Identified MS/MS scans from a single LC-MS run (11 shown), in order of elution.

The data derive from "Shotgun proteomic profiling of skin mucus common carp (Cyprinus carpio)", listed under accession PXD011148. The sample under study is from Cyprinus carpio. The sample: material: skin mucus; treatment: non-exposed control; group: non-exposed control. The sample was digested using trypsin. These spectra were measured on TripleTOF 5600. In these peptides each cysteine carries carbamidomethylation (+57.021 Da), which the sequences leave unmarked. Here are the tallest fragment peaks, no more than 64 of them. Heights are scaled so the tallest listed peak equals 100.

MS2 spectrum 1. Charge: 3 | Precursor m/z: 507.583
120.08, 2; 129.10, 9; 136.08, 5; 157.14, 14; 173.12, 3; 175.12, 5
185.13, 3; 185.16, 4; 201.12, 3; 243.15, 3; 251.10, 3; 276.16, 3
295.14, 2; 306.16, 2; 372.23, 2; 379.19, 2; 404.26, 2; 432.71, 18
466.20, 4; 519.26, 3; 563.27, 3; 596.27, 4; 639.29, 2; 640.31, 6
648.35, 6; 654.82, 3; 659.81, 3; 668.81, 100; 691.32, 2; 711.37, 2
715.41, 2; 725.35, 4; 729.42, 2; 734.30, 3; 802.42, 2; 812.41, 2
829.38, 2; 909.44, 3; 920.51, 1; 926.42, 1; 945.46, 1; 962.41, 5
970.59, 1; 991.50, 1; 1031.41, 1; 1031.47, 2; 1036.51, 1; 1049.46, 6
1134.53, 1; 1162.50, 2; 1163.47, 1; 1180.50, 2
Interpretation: ALGGGVSDLRECMR 0.90
Elemental formula: C60H105N21O21S2 | Residues whose order the peaks leave open: G3-D8, L9-E11
Ions assigned:
157.14 → a2
175.12 → y1
185.13 → b2
306.16 → y2
432.71 → y6^2
466.20 → y3
659.81 → y12-18^2
668.81 → y12^2
725.35 → y13^2
734.30 → y5-17
962.41 → y7-17
1049.46 → y8-17

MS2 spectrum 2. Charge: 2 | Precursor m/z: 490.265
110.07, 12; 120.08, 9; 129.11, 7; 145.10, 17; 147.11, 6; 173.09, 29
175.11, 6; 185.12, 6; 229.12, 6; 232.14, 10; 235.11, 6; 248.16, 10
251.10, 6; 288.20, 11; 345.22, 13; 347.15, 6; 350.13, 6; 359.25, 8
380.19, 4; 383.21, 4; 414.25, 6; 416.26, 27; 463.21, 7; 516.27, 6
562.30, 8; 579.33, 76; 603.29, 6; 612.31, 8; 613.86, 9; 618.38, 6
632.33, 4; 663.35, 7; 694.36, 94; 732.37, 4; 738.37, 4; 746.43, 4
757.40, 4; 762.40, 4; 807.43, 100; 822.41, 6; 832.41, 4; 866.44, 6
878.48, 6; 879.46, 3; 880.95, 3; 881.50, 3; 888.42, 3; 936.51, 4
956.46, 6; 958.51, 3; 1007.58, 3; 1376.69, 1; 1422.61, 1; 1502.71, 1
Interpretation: TALDYAIGR 0.99
Elemental formula: C43H70N12O14 | Residues whose order the peaks leave open: G8-R9
Ions assigned:
145.10 → a2
173.09 → b2
229.12 → int. LD
232.14 → y2
235.11 → int. YA
345.22 → y3
350.13 → int. DYA
416.26 → y4
463.21 → int. ALDY
562.30 → y5-17
579.33 → y5
694.36 → y6
807.43 → y7
878.48 → y8

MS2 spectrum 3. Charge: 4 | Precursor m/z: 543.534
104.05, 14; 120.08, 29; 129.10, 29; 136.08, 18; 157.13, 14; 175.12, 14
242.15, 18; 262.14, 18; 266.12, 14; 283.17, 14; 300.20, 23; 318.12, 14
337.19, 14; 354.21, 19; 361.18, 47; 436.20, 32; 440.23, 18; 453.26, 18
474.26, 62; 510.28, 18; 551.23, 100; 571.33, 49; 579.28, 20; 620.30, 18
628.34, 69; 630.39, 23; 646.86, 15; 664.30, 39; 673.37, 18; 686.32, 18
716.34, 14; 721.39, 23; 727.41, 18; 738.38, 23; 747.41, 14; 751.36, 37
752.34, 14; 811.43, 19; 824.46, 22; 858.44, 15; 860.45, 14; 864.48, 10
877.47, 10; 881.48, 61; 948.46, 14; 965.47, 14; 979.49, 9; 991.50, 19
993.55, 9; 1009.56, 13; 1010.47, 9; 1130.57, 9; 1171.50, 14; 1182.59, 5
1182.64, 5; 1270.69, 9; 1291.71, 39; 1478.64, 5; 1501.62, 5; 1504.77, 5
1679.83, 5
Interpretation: GPGGLAGPSGEPGKQGPVGPLGER 0.90
Elemental formula: C93H151N29O31 | Residues whose order the peaks leave open: G1-E11, P12-K14, G22-E23
Ions assigned:
175.12 → y1
242.15 → int. GLA
361.18 → y3
474.26 → y4
571.33 → y5
628.34 → y6
727.41 → y7
824.46 → y8
881.48 → y9
1009.56 → y10
1291.71 → y13
1679.83 → b20-18

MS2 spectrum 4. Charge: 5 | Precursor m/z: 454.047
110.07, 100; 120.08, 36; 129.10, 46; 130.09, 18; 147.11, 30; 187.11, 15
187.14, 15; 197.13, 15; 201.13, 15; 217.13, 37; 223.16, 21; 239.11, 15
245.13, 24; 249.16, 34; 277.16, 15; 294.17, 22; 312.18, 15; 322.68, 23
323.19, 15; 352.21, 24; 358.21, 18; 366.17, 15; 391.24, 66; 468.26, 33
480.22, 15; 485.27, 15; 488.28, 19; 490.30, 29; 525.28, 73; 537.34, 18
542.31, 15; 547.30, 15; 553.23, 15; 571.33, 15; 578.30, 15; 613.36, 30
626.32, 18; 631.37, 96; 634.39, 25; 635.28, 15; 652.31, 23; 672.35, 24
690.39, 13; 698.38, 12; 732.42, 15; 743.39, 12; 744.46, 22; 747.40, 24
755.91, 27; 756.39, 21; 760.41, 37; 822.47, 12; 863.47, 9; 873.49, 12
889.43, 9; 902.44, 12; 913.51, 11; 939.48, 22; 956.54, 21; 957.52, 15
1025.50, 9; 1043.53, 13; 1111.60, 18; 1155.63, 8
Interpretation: KRAEGFALTHLTANHEVPFK 0.90
Elemental formula: C103H160N30O28 | Residues whose order the peaks leave open: K1-G5, F6-A7, T9-H10, L11-N14, H15-E16, P18-F19
Ions assigned:
110.07 → imm. H
120.08 → imm. F
129.10 → y1-18
147.11 → y1
197.13 → int. VP
217.13 → int. PF-28
239.11 → int. TH
245.13 → int. PF
277.16 → y2-17
391.24 → y3
468.26 → b4-17
480.22 → int. NHEV
490.30 → y4
525.28 → b5-17
542.31 → b5
547.30 → b10-18^2
578.30 → y10^2
672.35 → b6-17
690.39 → b13-17^2
732.42 → a7
743.39 → b7-17
747.40 → b14-17^2
755.91 → b14^2
756.39 → y6
760.41 → b7
873.49 → b8
956.54 → b9-18
957.52 → b9-17
1025.50 → y9-17
1111.60 → b10
1155.63 → y10

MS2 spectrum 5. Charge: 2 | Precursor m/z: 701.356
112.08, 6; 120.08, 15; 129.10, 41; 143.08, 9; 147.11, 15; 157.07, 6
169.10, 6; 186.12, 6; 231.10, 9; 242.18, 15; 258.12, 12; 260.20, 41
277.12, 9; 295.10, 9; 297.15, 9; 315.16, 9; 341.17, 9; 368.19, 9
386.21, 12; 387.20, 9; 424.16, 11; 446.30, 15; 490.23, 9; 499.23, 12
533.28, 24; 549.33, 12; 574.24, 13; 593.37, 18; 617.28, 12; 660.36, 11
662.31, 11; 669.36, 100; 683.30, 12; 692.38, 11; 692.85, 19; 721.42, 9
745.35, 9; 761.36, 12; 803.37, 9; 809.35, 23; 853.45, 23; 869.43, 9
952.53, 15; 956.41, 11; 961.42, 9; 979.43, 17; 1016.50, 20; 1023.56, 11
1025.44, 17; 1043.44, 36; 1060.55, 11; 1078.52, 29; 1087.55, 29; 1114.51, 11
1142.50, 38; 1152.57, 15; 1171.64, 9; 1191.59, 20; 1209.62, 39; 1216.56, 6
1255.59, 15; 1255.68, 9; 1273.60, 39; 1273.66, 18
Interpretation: KGEAFEM(ox)FSVIK 0.99
Elemental formula: C64H100N14O19S | Source protein: Uncharacterized protein lgals4 isoform X3 (lgals4, A0A9R0BDJ3) | Taxon: Cyprinus carpio | Residues whose order the peaks leave open: none
Ions assigned:
120.08 → imm. F
129.10 → y1-18
169.10 → b2-17
186.12 → b2
260.20 → y2
297.15 → b3-18
315.16 → b3
368.19 → b4-18
386.21 → b4
446.30 → y4
533.28 → b5
593.37 → y5
662.31 → b6
669.36 → precursor-64^2
692.85 → precursor-17^2
745.35 → b7-64
809.35 → b7
869.43 → y7
956.41 → b8
1016.50 → y8
1025.44 → b9-18
1043.44 → b9
1078.52 → b10-64
1087.55 → y9
1142.50 → b10
1255.59 → b11
1273.60 → y11

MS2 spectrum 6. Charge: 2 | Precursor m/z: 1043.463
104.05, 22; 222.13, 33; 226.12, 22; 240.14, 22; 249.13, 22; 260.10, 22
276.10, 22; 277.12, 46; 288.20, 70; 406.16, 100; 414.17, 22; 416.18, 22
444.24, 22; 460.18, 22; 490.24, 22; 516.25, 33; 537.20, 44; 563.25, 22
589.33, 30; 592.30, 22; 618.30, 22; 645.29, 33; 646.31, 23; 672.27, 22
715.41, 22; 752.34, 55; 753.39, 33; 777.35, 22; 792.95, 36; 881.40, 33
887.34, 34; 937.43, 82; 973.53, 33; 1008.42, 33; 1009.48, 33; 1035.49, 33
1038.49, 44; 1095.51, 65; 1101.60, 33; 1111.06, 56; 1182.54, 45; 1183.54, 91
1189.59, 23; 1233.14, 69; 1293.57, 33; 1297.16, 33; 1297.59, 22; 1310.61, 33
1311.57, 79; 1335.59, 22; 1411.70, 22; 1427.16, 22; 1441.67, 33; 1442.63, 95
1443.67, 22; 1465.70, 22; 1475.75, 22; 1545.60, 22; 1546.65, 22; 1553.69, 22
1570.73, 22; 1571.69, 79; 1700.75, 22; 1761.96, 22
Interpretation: (pyro)-QKFEEMQSSAGQYGEDLR 0.90
Elemental formula: C88H132N24O33S | Residues whose order the peaks leave open: Q1-E4, S9-A10, G11-Q12, Y13-D16, L17-R18
Ions assigned:
288.20 → y2
406.16 → int. FEE
516.25 → b4
537.20 → int. FEEM
645.29 → b5
752.34 → y6
887.34 → b7-17
937.43 → y8
1095.51 → y10
1182.54 → y11
1293.57 → y12-17
1310.61 → y12

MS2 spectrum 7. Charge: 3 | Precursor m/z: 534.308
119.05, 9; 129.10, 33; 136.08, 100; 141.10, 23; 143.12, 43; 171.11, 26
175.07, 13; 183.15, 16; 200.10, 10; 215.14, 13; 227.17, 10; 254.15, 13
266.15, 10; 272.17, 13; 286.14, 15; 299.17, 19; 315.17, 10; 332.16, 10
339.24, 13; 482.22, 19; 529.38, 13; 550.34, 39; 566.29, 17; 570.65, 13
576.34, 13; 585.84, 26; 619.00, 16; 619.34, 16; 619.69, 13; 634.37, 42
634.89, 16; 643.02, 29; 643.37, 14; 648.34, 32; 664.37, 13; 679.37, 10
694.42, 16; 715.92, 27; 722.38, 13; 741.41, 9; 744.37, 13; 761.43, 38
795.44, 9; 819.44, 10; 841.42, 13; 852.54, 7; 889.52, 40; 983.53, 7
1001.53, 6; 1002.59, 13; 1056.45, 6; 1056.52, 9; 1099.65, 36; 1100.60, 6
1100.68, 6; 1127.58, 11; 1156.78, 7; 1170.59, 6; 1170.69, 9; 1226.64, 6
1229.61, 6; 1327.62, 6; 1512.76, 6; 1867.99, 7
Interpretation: GLYPAPLKIIECVK 0.99
Elemental formula: C75H125N17O19S | Residues whose order the peaks leave open: G1-L2, I10-K14
Ions assigned:
129.10 → y1-18
136.08 → imm. Y
143.12 → a2
171.11 → b2
227.17 → int. II
266.15 → int. PAP
339.24 → int. PLK
550.34 → y9^2
585.84 → y10^2
634.37 → y11^2
648.34 → y5
715.92 → y12^2
761.43 → y6
889.52 → y7
1002.59 → y8
1099.65 → y9
1170.69 → y10

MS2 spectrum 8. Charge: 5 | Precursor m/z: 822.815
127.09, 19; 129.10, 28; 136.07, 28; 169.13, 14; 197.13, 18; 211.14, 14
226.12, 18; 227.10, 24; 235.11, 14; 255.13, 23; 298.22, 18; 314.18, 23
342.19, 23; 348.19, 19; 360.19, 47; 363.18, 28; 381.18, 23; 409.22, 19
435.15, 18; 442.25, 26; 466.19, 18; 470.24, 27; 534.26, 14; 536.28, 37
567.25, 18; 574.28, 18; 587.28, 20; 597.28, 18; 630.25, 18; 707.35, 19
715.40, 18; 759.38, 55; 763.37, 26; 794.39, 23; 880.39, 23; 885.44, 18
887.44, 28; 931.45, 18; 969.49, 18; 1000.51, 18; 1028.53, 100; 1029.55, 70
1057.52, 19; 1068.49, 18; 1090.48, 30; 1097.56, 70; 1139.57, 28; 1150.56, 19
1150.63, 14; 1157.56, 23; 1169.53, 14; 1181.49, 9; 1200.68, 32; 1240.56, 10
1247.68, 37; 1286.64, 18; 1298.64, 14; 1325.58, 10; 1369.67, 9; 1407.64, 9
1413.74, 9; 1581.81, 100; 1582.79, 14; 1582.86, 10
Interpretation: TDM(ox)AGPNATKSPDEGAVTPVYLALLPAGAKEPHGQFVSEK 0.90
Elemental formula: C181H285N47O60S | Residues whose order the peaks leave open: T1-D2, M3-A4, G5-S11, P12-T18, P19-L25, P26-A27, G28-K30, G34-V37, S38-K40
Ions assigned:
136.07 → imm. Y
360.19 → y6-18^2
363.18 → y3
435.15 → b4
707.35 → y13^2
794.39 → y7
880.39 → b18^2
931.45 → y8
1028.53 → y9
1090.48 → b11
1157.56 → y10
1169.53 → b12-18
1298.64 → y38^3
1413.74 → y13
1581.81 → y15

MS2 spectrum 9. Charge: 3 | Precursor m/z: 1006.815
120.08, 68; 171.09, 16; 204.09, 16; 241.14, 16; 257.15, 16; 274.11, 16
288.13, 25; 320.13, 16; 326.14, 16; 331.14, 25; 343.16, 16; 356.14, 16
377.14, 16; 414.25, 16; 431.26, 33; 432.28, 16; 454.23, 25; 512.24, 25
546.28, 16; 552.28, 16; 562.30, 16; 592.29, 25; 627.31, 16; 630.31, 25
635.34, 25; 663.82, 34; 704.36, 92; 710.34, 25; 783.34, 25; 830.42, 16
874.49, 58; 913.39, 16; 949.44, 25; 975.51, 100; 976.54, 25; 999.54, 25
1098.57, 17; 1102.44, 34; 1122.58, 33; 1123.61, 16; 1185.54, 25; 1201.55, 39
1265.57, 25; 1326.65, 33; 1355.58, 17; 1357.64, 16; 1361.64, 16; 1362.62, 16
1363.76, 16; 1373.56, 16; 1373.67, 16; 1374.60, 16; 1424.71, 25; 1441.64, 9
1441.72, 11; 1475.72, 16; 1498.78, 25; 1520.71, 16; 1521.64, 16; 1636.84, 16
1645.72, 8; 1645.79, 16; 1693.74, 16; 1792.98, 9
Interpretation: STTSLTHSTDGLGDFGDGFFTGLGTDKQR 0.90
Elemental formula: C129H196N36O48 | Residues whose order the peaks leave open: S1-L12, G13-D14, G22-L23, G24-D26, K27-R29
Ions assigned:
120.08 → imm. F
326.14 → int. THS
343.16 → int. DGLG
377.14 → int. GDFG
414.25 → y3-17
431.26 → y3
592.29 → b12-18^2
630.31 → y5-17
635.34 → y11^2
704.36 → y6
710.34 → b7-18
874.49 → y8
975.51 → y9
1122.58 → y10
1201.55 → b12
1326.65 → y12
1355.58 → b14-18
1441.72 → y13
1520.71 → b15
1645.79 → y15

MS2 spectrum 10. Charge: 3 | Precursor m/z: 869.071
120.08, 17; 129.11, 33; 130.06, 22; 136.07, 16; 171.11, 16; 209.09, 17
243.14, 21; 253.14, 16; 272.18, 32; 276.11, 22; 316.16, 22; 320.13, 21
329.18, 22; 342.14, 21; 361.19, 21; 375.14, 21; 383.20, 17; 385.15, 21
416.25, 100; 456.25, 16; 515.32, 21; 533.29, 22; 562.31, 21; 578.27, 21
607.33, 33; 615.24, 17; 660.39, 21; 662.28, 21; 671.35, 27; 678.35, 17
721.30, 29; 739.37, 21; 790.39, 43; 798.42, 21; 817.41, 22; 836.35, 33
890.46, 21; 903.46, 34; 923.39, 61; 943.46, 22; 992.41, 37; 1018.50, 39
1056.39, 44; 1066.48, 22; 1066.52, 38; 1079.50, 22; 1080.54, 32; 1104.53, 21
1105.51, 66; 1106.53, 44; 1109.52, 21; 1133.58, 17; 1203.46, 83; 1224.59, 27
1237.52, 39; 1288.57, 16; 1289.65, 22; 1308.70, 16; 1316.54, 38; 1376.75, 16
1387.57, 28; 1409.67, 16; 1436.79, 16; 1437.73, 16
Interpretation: GSDRM(ox)SSFGDFIALSDICDVPTAK 0.90
Elemental formula: C110H173N29O40S2 | Residues whose order the peaks leave open: G1-D10, C18-D19, P21-K24
Ions assigned:
120.08 → imm. F
416.25 → y4
515.32 → y5
790.39 → y7
903.46 → y8
1018.50 → y9
1056.39 → b10
1105.51 → y10
1203.46 → b11
1289.65 → y12
1316.54 → b12
1387.57 → b13

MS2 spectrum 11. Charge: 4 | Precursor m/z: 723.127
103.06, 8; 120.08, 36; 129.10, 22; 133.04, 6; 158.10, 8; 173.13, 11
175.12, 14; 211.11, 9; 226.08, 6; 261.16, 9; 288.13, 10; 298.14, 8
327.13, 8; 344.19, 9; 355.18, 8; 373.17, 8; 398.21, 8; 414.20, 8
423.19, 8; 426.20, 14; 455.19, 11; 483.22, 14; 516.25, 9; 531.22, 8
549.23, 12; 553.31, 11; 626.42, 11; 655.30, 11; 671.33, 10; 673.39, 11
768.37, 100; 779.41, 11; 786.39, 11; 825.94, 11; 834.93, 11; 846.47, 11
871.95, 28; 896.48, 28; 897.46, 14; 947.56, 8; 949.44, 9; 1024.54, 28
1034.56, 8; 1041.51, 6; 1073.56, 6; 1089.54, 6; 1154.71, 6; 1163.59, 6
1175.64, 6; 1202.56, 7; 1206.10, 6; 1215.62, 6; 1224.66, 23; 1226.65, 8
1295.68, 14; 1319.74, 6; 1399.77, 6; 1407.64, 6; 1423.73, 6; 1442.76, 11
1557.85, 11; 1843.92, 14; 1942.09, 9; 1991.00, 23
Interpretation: LSLGDQTAIFTGQDFASLKKPSFFDR 0.90
Elemental formula: C132H201N33O40 | Source protein: Collagen alpha-2(VI) chain (LOC109098327, A0A8C1MPB0) | Taxon: Cyprinus carpio | Residues whose order the peaks leave open: L1-A8, G12-Q13, S17-L18, P21-D25
Ions assigned:
120.08 → imm. F
173.13 → a2
175.12 → y1
373.17 → int. SLGD
414.20 → int. LGDQ
768.37 → y6
779.41 → y13^2
786.39 → b8
834.93 → y14-17^2
871.95 → y15^2
896.48 → y7
1024.54 → y8
1224.66 → y10
1295.68 → y11
1442.76 → y12
1843.92 → y16
1991.00 → y17